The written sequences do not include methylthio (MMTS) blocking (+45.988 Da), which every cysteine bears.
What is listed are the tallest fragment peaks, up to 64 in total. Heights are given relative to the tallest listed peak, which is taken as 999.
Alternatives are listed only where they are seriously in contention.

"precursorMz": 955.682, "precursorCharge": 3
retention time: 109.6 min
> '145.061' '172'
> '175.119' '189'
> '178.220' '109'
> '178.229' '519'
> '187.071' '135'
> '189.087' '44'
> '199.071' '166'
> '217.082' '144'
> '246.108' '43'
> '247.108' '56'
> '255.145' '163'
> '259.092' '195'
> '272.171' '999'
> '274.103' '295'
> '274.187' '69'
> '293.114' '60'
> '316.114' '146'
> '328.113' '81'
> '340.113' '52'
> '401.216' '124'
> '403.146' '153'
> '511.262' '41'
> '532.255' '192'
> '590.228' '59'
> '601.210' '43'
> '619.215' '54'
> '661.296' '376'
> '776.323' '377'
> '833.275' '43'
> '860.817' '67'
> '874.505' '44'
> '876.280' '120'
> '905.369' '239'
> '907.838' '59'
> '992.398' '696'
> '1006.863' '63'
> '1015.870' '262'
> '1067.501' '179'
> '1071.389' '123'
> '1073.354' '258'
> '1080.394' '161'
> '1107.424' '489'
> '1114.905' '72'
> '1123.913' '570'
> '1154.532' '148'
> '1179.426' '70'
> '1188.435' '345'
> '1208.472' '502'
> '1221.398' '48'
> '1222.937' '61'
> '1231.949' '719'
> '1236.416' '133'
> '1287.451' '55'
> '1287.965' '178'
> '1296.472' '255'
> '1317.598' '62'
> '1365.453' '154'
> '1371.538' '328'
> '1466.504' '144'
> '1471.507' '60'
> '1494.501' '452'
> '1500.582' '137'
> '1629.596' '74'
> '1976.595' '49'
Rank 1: SGEESESESEYEEYTDSEDEMEPR, carrying a sodium ion in place of a proton (+21.982 Da) at an undetermined site [probable]
Protein: Microfibrillar-associated protein 1A (Mfap1a, C0HKD8)
Taxon: Mus musculus
Peak labels:
ion	m/z
y2	272.171
y20^2	1231.949
y8	992.398
y18^2	1123.913
y10	1208.472
y9	1107.424
b13	1494.501
y6	776.323
y5	661.296
y19^2	1188.435
y11	1371.538
b3	274.103
y16^2	1015.870
b10	1073.354
y21^2	1296.472
y7	905.369
int. EE	259.092
y4	532.255
y1	175.119
y21-17^2	1287.965
b2	145.061
int. ES-18	199.071
y2-17	255.145
y17^2	1080.394
b12	1365.453
b4	403.146
int. GEE	316.114
a13	1466.504
int. ES	217.082
y12	1500.582
int. GE	187.071
b11	1236.416
y3	401.216
y17-18^2	1071.389
y18-18^2	1114.905
y19-18^2	1179.426
y16-18^2	1006.863
y20-18^2	1222.937
int. YE	293.114
b6	619.215
int. ES-28	189.087
b6-18	601.210
a3	246.108

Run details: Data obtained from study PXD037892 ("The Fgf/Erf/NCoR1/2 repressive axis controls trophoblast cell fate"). organism=Mus musculus. Sample conditions: strain: TSGFP trophoblast stem cell line; material: trophoblast stem cells; genotype: Tbl1x-3xFlag overexpression; treatment: PD0325901; dose: 3 µM; extract: anti-FLAG co-immunoprecipitation of nuclear extract, on-bead digest; method: Orbitrap Fusion Lumos. Peptides were produced with trypsin as the protease. For these spectra the fragmentation method was HCD.